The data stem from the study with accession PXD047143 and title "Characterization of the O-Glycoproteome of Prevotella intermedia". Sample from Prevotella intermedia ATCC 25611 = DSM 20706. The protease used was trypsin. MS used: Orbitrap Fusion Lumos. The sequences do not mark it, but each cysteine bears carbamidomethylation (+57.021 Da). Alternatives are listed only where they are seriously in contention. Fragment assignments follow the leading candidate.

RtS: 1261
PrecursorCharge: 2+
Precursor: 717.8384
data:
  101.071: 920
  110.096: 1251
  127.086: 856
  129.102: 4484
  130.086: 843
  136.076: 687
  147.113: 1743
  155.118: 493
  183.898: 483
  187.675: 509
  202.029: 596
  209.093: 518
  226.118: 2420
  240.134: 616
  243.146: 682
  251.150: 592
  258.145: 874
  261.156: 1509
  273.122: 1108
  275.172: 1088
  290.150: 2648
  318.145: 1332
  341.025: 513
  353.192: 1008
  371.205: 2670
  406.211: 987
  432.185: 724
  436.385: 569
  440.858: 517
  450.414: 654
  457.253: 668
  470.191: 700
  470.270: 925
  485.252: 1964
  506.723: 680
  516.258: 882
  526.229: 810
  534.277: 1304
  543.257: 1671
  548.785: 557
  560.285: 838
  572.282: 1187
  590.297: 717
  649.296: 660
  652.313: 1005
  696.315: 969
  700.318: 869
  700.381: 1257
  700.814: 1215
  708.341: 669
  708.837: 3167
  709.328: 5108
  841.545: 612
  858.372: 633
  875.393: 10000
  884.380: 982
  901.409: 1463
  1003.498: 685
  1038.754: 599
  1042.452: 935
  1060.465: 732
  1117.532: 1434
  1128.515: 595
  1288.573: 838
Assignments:
- 147.113: y1
- 275.172: y2
- 406.211: y3
- 534.277: y4
- 649.296: y5
- 875.393: y7
- 1003.498: y8
- 1117.532: y9
- 318.145: b2
- 432.185: b3
- 560.285: b4
- 901.409: b7
- 1288.573: b10
- 129.102: y1-H2O
- 130.086: y1-NH3
- 258.145: y2-NH3
- 516.258: y4-H2O
- 858.372: y7-NH3
- 543.257: b4-NH3
- 884.380: b7-NH3
- 506.723: b8-NH3^2+
- 127.086: a1
- 290.150: a2
- 708.837: precursor-H2O^2+
- 709.328: precursor-NH3^2+
- 243.146: int NK
- 470.191: int PEDQ
- 101.071: imm(Q)
- 136.076: imm(Y)
Rank 1: (+26)-QYNKPEDQMQK
ID confidence: 90%
Error: +0.9 ppm | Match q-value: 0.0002 | Source protein: Membrane protein insertase YidC (yidC, A0A2D3L8E2) | Residues the ladder does not order: Q1-Y2, P5-E6